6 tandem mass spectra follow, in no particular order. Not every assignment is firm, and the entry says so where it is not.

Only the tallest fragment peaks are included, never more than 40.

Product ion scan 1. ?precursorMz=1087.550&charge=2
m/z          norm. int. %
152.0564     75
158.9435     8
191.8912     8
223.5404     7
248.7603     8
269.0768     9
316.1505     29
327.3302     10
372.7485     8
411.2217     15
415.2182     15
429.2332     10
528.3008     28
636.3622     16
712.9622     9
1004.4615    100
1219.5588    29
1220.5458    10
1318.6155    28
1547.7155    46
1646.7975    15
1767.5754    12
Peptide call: LVSEVVTQVNTPASSGNTENK
Confidence: good, 90%
Share of listed intensity explained: 64%
Taxon: Caenorhabditis elegans
Order not fixed by the main ion series: L1-E4, T7-Q8, N10-T11, P12-K21
Peak identities: 1004.46 y10; 1547.72 y15; 1219.56 y12; 316.15 internal VSE; 528.30 b5; 1318.62 y13; 415.22 internal VSEV; 411.22 b4-H2O; 1646.80 y16; 429.23 b4

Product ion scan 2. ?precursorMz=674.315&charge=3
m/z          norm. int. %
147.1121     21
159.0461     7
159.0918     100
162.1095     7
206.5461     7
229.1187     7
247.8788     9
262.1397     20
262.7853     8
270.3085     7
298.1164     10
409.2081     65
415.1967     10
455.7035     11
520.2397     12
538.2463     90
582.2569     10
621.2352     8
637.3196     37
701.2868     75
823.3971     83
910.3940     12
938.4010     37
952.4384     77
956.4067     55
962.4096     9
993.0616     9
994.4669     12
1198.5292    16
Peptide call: DLS[+27.9949]HGYPSAIEWVEFDK
Confidence: fair, 65%
Also possible: [+27.9949]-DLSHGYPSAIEWVEFDK (speculative, 20%)
Taxon: Caenorhabditis elegans
Peak identities under the best match: 159.09 Imm-W; 538.25 y4; 823.40 y6; 952.44 y7; 701.29 b6; 409.21 y3; 956.41 b9; 938.40 b9-H2O; 637.32 y5; 147.11 y1; 262.14 y2; 1198.53 b11; 520.24 y4-H2O; 415.20 internal EWV; 229.12 b2

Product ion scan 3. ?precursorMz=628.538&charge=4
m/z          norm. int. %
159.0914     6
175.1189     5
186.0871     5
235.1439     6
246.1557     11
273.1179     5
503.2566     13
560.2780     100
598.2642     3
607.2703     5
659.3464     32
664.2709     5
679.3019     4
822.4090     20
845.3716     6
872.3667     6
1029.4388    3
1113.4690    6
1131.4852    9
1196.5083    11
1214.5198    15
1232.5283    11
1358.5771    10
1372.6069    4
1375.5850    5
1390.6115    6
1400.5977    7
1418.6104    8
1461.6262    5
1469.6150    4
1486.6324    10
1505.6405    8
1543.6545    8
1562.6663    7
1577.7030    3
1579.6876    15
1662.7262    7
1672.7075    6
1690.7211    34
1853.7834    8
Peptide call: NN[+0.9840]YRNAHSATTWSGQYVGGAEAR
Confidence: speculative, 15%
Also possible: NNYRN[+0.9840]AHSATTWSGQYVGGAEAR (speculative, 15%); N[+0.9840]NYRNAHSATTWSGQYVGGAEAR (speculative, 5%)
Peak identities under the best match: 560.28 y6; 659.35 y7; 822.41 y8; 1214.52 b11-NH3; 503.26 y5; 246.16 y2; 1486.63 b13-H2O; 1543.65 b14-H2O; 1400.60 b12-NH3; 1672.71 b15-NH3; 845.37 b15^2; 159.09 Imm-W; 1113.47 b10-NH3; 186.09 internal NA; 607.27 b11-H2O^2; 273.12 internal SGQ; 175.12 y1; 1029.44 b9

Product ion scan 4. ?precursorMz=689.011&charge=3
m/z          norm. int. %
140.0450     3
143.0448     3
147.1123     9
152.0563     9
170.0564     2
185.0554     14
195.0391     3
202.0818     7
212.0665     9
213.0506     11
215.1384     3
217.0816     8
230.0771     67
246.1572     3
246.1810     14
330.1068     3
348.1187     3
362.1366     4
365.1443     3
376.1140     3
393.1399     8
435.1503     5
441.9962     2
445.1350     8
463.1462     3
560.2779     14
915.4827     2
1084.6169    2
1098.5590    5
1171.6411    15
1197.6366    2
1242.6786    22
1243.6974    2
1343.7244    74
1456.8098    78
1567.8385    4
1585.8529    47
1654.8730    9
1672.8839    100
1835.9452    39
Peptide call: NN[+0.9840]YSEITASGLRPTGQEVK
Confidence: fair, 80%
Also possible: N[+0.9840]NYSEITASGLRPTGQEVK (speculative, 20%)
Taxon: Caenorhabditis elegans
Peak identities under the best match: 1672.88 y16; 1456.81 y14; 1343.72 y13; 230.08 b2; 1585.85 y15; 1835.95 y17; 1242.68 y12; 1171.64 y11; 246.18 y2; 213.05 b2-NH3; 147.11 y1; 212.07 b2-H2O; 1654.87 y16-H2O; 217.08 internal SE; 393.14 b3; 202.08 a2; 1567.84 y15-H2O; 215.14 internal IT; 463.15 b4-NH3; 365.14 a3; 376.11 b3-NH3; 1084.62 y10

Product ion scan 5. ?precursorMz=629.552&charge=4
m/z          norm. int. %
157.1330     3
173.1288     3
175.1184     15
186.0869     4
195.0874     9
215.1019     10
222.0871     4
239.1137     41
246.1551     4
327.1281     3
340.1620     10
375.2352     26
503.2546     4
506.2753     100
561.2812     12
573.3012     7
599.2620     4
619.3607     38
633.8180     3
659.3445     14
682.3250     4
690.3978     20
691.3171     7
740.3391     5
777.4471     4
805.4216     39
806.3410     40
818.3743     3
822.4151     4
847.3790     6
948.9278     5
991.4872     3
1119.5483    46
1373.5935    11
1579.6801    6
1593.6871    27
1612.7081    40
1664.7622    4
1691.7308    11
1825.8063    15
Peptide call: THTVTSGVAHGAFDN[+0.9840]DVDALMSLR
Confidence: good, 95%
Share of listed intensity explained: 76%
Taxon: Caenorhabditis elegans
Order not fixed by the main ion series: T1-H2, V4-H10, G11-A12, N15-D16, S22-L23
Peak identities: 506.28 y4; 1119.55 b12; 239.11 b2; 806.34 b16^2; 805.42 y7; 619.36 y5; 1593.69 b16-H2O; 375.24 y3; 690.40 y6; 175.12 y1; 1825.81 b18; 215.10 internal DV; 340.16 b3; 195.09 internal HG; 691.32 b14^2; 847.38 b17-NH3^2; 740.34 b15-NH3^2; 948.93 b19^2; 682.33 b14-H2O^2; 633.82 b13^2; 991.49 b10

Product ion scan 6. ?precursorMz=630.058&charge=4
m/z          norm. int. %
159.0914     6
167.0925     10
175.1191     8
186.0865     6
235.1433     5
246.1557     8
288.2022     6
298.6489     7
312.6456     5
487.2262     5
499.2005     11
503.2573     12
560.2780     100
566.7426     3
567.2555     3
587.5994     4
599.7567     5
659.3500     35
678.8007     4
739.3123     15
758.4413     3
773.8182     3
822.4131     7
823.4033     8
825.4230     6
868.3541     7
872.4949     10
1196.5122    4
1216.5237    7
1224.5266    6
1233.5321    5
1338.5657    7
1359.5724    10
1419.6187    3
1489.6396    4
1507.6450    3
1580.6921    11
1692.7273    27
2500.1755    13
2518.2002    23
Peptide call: RSQDHDEEINNLH[+57.0215]NVIEELR
Confidence: fair, 70%
Peak identities: 739.31 b6; 499.20 b8^2; 175.12 y1; 1338.57 b11; 868.35 b7; 288.20 y2; 1224.53 b10; 312.65 b5^2; 487.23 b4; 758.44 y6

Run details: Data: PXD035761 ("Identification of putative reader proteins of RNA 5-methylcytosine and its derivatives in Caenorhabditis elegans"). The sample under study is from Caenorhabditis elegans. Protein digestion was performed with trypsin. Spectra were acquired on Q Exactive. Peaks come from MaxQuant's processed lists, in which most multiply charged fragments are given as 1+.